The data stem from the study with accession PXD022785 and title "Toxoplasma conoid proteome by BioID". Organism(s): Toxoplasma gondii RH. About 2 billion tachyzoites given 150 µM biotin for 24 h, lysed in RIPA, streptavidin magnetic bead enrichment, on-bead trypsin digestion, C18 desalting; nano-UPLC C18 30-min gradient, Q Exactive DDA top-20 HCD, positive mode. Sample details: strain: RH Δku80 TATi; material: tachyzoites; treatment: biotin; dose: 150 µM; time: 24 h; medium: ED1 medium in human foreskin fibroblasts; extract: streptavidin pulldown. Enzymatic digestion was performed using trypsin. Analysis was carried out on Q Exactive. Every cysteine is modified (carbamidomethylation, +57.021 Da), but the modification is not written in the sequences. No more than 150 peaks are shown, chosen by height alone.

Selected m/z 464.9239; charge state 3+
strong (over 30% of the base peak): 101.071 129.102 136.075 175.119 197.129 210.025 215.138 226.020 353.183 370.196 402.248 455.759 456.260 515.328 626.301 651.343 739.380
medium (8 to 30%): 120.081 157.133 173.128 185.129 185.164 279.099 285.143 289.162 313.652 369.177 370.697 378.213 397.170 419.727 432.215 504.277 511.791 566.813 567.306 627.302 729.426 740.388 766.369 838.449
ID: ELQALVLGHQER
Match probability: 99%
Other candidates: none close
Modified residues: none
Calculated monoisotopic mass: 1391.7521 Da
Precursor error: -1.6 ppm
Matched intensity: 47%
Cleavages seen: 7 of 11
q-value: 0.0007
Peak annotations:
- y1 +R, 175.119
- y3 +QE, 432.215
- y4^2+ +H, 285.143
- y5 +G, 626.301
- y5^2+, 313.652
- y6 +L, 739.380
- y6^2+, 370.196
- y7 +V, 838.449
- y7^2+, 419.727
- y9^2+ +AL, 511.791
- y10-18^2+, 566.813
- y10-17^2+, 567.306
- b3-18, 353.183
- a2, 215.138
- internal AL-28, 157.133
- internal AL, 185.129
- imm. Q, 101.071
- y6^2+ isotope, 370.697
- y5 isotope, 627.302
- y6 isotope, 740.388